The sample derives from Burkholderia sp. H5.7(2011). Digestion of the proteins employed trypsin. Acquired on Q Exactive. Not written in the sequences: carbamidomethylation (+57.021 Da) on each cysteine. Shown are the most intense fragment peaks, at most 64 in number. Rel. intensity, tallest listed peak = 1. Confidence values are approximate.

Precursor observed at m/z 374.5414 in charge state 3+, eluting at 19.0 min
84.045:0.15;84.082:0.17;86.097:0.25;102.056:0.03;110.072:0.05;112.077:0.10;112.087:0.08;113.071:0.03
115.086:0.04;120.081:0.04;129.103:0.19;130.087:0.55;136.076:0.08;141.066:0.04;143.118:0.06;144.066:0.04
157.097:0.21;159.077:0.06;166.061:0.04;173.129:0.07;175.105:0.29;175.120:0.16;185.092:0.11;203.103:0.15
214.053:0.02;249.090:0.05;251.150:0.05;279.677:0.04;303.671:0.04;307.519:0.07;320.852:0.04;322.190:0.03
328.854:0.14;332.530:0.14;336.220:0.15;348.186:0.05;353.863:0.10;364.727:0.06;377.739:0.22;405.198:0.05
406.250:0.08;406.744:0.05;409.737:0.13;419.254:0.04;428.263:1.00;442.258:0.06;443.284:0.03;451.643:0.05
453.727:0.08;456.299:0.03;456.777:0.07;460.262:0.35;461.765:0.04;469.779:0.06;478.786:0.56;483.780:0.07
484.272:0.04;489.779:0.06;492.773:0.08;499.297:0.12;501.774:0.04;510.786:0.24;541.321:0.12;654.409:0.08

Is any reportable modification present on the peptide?
Reportable modification: yes; oxidation on M4.

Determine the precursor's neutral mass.
1120.602 Da; that is (m/z − 1.00728) times 3.

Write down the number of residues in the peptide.
It has 9 residues.

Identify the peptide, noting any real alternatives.
TTTM(+15.99)IVQRR, firm, 99%

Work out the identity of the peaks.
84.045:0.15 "imm(Q-NH3)";84.082:0.17 "n/a";86.097:0.25 "imm(L/I)";102.056:0.03 "n/a";110.072:0.05 "n/a";112.077:0.10 "n/a";112.087:0.08 "imm(R-NH3)";113.071:0.03 "n/a"
115.086:0.04 "n/a";120.081:0.04 "n/a";129.103:0.19 "n/a";130.087:0.55 "n/a";136.076:0.08 "n/a";141.066:0.04 "n/a";143.118:0.06 "n/a";144.066:0.04 "n/a"
157.097:0.21 "n/a";159.077:0.06 "n/a";166.061:0.04 "n/a";173.129:0.07 "n/a";175.105:0.29 "n/a";175.120:0.16 "y1";185.092:0.11 "b2-H2O";203.103:0.15 "b2"
214.053:0.02 "n/a";249.090:0.05 "n/a";251.150:0.05 "n/a";279.677:0.04 "y4++";303.671:0.04 "n/a";307.519:0.07 "n/a";320.852:0.04 "n/a";322.190:0.03 "n/a"
328.854:0.14 "n/a";332.530:0.14 "n/a";336.220:0.15 "y5++";348.186:0.05 "n/a";353.863:0.10 "n/a";364.727:0.06 "n/a";377.739:0.22 "y6-CH4SO++";405.198:0.05 "n/a"
406.250:0.08 "n/a";406.744:0.05 "n/a";409.737:0.13 "y6++";419.254:0.04 "n/a";428.263:1.00 "y7-CH4SO++";442.258:0.06 "n/a";443.284:0.03 "n/a";451.643:0.05 "n/a"
453.727:0.08 "n/a";456.299:0.03 "n/a";456.777:0.07 "n/a";460.262:0.35 "y7++";461.765:0.04 "n/a";469.779:0.06 "n/a";478.786:0.56 "y8-CH4SO++";483.780:0.07 "n/a"
484.272:0.04 "n/a";489.779:0.06 "n/a";492.773:0.08 "n/a";499.297:0.12 "n/a";501.774:0.04 "n/a";510.786:0.24 "y8++";541.321:0.12 "y4-NH3";654.409:0.08 "y5-NH3"

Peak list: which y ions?
y1, y4, y5, y6, y7 and y8.